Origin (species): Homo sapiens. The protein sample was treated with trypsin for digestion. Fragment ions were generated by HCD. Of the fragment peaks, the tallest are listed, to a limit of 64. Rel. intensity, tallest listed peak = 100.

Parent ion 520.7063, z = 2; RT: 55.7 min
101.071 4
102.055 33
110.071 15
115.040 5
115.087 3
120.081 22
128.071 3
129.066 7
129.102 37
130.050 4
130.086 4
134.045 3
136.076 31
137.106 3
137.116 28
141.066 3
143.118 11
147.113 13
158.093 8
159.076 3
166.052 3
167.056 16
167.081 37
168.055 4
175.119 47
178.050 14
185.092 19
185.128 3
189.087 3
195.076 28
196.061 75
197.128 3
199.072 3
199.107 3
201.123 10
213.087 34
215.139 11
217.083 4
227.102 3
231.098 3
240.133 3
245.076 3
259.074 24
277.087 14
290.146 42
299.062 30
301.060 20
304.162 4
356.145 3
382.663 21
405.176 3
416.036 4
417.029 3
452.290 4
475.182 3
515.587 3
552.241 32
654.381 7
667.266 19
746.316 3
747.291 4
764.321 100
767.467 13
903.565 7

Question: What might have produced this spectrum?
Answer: EM[+15.9949]PDFDDR, probability 0.99

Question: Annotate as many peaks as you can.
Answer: 102.055 a1; 120.081 Imm-F; 158.093 y1-NH3; 175.119 y1; 213.087 b2-CH4SO; 259.074 b2-H2O; 277.087 b2; 290.146 y2; 382.663 y6 2+; 405.176 y3; 475.182 int. PDFD; 552.241 y4; 667.266 y5; 746.316 y6-H2O; 747.291 y6-NH3; 764.321 y6